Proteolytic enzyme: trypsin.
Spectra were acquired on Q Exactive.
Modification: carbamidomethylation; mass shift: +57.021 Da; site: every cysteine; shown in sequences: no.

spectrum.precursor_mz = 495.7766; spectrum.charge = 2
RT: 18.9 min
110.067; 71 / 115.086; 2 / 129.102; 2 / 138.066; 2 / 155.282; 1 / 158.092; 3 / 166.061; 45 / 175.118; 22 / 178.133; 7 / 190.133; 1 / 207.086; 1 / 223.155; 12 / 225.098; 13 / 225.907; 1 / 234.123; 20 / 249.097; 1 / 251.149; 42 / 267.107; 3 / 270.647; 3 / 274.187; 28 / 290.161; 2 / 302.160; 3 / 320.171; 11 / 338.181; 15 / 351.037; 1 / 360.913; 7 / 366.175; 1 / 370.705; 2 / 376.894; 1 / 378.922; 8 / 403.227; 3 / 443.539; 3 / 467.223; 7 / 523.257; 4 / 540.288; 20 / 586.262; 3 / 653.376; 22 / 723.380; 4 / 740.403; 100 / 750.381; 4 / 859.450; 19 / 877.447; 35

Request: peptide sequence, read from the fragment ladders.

Neutral precursor mass: 989.539 Da, from m/z 495.7766 at charge 2+.

y series, read from the C-terminus, starting from water plus a proton (19.018):
y1 175.118: +156.100 = R
y2 274.187: +99.069 = V
y3 403.227: +129.040 = E
y4 540.288: +137.061 = H
y5 653.376: +113.088 = L/I
y6 740.403: +87.027 = S
From the last y ion to the whole peptide (MH+): 250.14 = maybe H + L/I; order not shown

From a start of one proton (1.007), the b ions read from the N-terminal end:
b2 251.149: +250.142 = maybe H + L/I; order not shown
b3 338.181: +87.032 = S

Putting the steps together: (250.142 Da)SLHEVR. This is not a full sequence. Mass does not tell L from I, so L stands for either.

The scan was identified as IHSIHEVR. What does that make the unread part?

IH accounts for the 250.142 gap (calc. 250.143).
The peptide's calculated mass is 989.541 Da.

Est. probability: 99%
Annotation: y1 (175.118); y2 (274.187); y3 (403.227); y4 (540.288); y4^2 (270.647); y5 (653.376); y6 (740.403); y6^2 (370.705); b2 (251.149); b3 (338.181); y1-NH3 (158.092); y4-NH3 (523.257); y6-NH3 (723.380); y7-H2O (859.450); b3-H2O (320.171); a2 (223.155); int. HS-H2O (207.086); int. HS (225.098); int. HE-H2O (249.097); int. HE (267.107); int. HEV (366.175); int. SIHE (467.223)